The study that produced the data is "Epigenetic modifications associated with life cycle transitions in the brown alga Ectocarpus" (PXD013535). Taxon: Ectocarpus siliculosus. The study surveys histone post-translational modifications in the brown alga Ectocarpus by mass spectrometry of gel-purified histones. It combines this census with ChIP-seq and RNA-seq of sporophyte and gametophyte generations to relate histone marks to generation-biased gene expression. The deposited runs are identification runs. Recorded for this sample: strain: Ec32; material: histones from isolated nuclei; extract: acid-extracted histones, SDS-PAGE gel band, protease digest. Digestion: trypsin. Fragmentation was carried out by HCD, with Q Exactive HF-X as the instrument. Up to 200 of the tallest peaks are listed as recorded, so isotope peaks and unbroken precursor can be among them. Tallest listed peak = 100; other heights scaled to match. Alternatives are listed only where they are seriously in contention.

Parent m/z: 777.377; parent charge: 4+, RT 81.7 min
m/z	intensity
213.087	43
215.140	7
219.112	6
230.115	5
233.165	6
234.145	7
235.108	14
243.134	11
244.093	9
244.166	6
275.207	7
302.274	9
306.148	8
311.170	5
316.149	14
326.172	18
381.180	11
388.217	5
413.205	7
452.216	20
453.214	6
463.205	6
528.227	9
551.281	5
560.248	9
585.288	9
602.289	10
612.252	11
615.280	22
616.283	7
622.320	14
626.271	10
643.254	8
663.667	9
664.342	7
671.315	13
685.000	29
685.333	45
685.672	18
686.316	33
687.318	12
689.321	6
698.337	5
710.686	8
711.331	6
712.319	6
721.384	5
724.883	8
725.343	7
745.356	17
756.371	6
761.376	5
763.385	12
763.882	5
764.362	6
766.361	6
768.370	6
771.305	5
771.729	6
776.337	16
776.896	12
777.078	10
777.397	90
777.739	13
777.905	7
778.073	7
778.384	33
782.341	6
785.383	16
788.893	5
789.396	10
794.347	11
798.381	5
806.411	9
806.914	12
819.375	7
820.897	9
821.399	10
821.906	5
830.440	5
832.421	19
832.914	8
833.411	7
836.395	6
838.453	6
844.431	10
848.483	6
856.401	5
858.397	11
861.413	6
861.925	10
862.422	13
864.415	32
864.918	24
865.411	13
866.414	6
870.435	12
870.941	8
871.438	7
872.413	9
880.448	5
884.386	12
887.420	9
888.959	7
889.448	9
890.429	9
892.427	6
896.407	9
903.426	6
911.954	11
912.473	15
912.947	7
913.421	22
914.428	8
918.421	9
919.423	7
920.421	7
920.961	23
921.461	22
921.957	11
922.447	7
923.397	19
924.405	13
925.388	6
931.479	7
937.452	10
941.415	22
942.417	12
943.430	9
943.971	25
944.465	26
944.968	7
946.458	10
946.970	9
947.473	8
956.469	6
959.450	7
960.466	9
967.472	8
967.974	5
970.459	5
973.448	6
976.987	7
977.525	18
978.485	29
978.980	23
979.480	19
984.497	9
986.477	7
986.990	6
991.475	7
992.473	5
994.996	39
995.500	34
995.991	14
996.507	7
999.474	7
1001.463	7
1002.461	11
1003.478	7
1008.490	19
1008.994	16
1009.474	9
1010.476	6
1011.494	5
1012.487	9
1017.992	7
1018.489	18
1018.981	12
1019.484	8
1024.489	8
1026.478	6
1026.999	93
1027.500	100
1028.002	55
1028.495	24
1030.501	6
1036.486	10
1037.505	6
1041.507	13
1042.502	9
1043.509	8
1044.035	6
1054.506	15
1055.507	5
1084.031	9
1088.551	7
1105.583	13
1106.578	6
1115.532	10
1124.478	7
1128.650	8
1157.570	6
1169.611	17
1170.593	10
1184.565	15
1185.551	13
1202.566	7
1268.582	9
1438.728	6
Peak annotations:
234.145: y2
311.170: b3-H2O
316.149: internal DLS
326.172: internal LPD
381.180: y3
388.217: y4-CH4SO
413.205: internal PDLS
452.216: y4
528.227: internal PDLSD
551.281: y5-CH4SO
560.248: b5
615.280: y5
616.283: y5 isotope
622.320: y6-CH4SO
643.254: internal PDLSDD
685.000: y18^3+
685.333: y18^3+ isotope
685.672: y18^3+ 2nd isotope
686.316: y6
687.318: y6 isotope
721.384: y7-CH4SO
761.376: p-CH4SO^4+
763.385: y13^2+
763.882: y13^2+ isotope
785.383: y7
794.347: b7
820.897: y14^2+
821.399: y14^2+ isotope
821.906: y14^2+ 2nd isotope
832.421: y15-CH4SO^2+
864.415: y15^2+
864.918: y15^2+ isotope
888.959: y16-CH4SO^2+
896.407: y8-NH3
911.954: y16-H2O^2+
913.421: a8
914.428: a8 isotope
920.961: y16^2+
921.461: y16^2+ isotope
921.957: y16^2+ 2nd isotope
923.397: b8-H2O
924.405: b8-H2O isotope
941.415: b8
942.417: b8 isotope
994.996: y18-CH4SO^2+
995.500: y18-CH4SO^2+ isotope
1017.992: y18-H2O^2+
1018.489: y18-NH3^2+
1026.999: y18^2+
1027.500: y18^2+ isotope
1028.002: y18^2+ 2nd isotope
1028.495: y18^2+ 3rd isotope
1036.486: b9-H2O
1041.507: y9
1042.502: y9 isotope
1043.509: y9 2nd isotope
1054.506: b9
1055.507: b9 isotope
1202.566: b21-NH3^2+
Candidates, best first:
  VTQGC(+71.04)FSFLPDLSDDQIKQQVAYAM(+15.99)SK: favoured, 70%
Precursor neutral mass: 3105.479 Da